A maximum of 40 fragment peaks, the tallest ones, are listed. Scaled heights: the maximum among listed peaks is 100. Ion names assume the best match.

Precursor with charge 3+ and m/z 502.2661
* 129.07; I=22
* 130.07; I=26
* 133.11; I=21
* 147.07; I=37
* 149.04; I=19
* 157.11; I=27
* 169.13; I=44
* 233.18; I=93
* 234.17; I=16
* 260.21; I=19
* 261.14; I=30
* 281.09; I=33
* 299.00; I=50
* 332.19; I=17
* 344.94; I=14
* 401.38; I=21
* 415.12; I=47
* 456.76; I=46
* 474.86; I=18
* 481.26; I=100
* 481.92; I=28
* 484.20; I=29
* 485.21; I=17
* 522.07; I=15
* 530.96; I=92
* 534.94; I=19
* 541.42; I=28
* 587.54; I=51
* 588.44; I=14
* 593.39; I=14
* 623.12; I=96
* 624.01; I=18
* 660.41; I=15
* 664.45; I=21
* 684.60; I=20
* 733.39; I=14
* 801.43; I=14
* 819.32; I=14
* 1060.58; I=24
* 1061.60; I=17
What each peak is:
y1+: 147.07
y2+: 260.21
y5+: 593.39
y6+: 664.45
y7+: 801.43
y7++: 401.38
y10+: 1060.58
y10++: 530.96
y11++: 587.54
b2+: 261.14
b3+: 332.19
b9++: 456.76
y1-H2O+: 129.07
y1-NH3+: 130.07
b5-H2O+: 484.20
a2+: 233.18
y12++ or b12++: 623.12
y10+ M+1: 1061.60
Assignment: M[+15.9949]IAIGSDHAGYLLK - 99%
PTMs: oxidation on M1
Monoisotopic mass: 1503.7756 Da
Mass error: +0.6 ppm
Backbone bonds with an ion: 8 of 13
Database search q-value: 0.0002
Source protein: Sugar-phosphate isomerase, RpiB/LacA/LacB family (Ccel_0259, B8I566)
Protein positions: 1-14
Protein's organism: Ruminiclostridium cellulolyticum
Measured neutral mass: 1503.776 Da
Stretches of unproven order: M1-I2, G5-D7, G10-L12

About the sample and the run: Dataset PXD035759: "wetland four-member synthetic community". Sample details: organism: Ruminiclostridium cellulolyticum + Desulfovibrio vulgaris + Methanospirillum hungatei + Methanosaeta concilii; strain: H10 + Hildenborough + JF-1 + GP6; material: cells (quad-culture cell pellet); medium: modified VM medium with 10 g/L cellulose. The proteins had been digested by trypsin. Fragmentation was carried out by HCD, with LTQ Orbitrap Elite as the instrument. Expect fragment mass errors of up to 0.5 m/z.